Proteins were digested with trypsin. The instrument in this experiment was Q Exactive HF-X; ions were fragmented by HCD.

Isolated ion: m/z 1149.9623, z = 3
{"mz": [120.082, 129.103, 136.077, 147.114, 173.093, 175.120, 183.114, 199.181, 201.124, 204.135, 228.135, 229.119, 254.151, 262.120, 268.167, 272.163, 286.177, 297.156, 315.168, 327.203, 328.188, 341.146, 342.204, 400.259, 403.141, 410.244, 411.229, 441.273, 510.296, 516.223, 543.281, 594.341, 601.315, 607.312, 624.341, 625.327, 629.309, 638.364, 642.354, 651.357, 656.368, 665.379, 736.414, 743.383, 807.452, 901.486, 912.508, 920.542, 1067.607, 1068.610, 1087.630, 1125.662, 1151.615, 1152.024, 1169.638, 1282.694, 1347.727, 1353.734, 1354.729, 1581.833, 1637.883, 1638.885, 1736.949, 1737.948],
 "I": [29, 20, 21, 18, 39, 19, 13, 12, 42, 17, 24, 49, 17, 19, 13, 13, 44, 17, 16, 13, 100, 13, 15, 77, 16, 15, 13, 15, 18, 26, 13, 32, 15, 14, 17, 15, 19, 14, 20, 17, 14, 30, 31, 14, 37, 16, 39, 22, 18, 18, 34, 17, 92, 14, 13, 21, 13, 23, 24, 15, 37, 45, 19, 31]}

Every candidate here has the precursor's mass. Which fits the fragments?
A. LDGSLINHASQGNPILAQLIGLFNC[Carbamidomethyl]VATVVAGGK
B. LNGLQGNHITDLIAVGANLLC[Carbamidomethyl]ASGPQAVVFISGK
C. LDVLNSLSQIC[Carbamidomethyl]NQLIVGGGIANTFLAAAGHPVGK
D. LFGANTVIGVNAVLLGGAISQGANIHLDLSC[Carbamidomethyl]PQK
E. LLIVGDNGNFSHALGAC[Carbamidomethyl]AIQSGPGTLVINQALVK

Candidate C. Compare the matched b and y ions: 4 for A, 4 for B, 17 for C, 1 for D and 1 for E.

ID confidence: 99%
Peak annotations:
mz,ion
120.082,imm. F
129.103,y1-H2O
147.114,y1
201.124,a2
204.135,y2
228.135,internal-LN
229.119,b2
254.151,internal-PVG
286.177,y3-NH3
297.156,internal-LNS-H2O
315.168,internal-LNS
327.203,internal-VLN
328.188,b3
400.259,y4
403.141,internal-C[Carbamidomethyl]NQ
441.273,b4
516.223,internal-QIC[Carbamidomethyl]N
594.341,y6
624.341,b6-H2O
625.327,b6-NH3
642.354,b6
665.379,y7
736.414,y8
807.452,y9
920.542,y10
1067.607,y11
1068.610,y11 iso1
1282.694,y13
1353.734,y14
1354.729,y14 iso1
1637.883,y18
1638.885,y18 iso1
1736.949,y19
1737.948,y19 iso1